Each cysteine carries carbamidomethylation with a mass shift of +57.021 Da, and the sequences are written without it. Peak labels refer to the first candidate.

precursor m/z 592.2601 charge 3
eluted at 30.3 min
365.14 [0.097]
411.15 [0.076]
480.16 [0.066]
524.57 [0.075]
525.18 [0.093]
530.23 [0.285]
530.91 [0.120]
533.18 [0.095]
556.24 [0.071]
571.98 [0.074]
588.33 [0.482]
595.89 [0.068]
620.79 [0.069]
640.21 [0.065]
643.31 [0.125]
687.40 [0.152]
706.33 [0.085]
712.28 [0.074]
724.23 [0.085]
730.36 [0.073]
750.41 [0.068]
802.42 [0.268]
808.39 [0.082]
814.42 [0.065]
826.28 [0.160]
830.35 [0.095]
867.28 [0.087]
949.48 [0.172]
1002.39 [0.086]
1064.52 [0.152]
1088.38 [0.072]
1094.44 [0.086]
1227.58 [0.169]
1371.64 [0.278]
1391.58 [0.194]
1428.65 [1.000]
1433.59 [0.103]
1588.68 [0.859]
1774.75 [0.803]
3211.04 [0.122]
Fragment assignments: y12 (1428.65); y13 (1588.68); y4 (588.33); y13³⁺ (530.23); y11 (1371.64); y6 (802.42); y7 (949.48); y9 (1227.58); y8 (1064.52); y5 (687.40); internal-GSGY (365.14); y14²⁺ (830.35); y12-NH3²⁺ (706.33)
Candidate sequences: {"NACGSGYDFDVYLHR at M+1": "60%", "N(deam)ACGSGYDFDVYLHR": "30%"}
Either deamidation, or the instrument picked a heavier isotope.
Measured neutral mass: 1773.758 Da (M+1 peak)

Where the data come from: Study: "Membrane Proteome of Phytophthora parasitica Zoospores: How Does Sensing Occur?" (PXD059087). Taxon: Phytophthora nicotianae. Sample conditions: material: zoospore flagella membrane fraction; time: zoospore stage; medium: V8 liquid medium, then 2% water agar for 7 days, zoospores released in water; extract: membrane-enriched (Mem-PER), SDS-PAGE gel band in-gel tryptic digest. Digest: trypsin. Spectra from timsTOF Pro.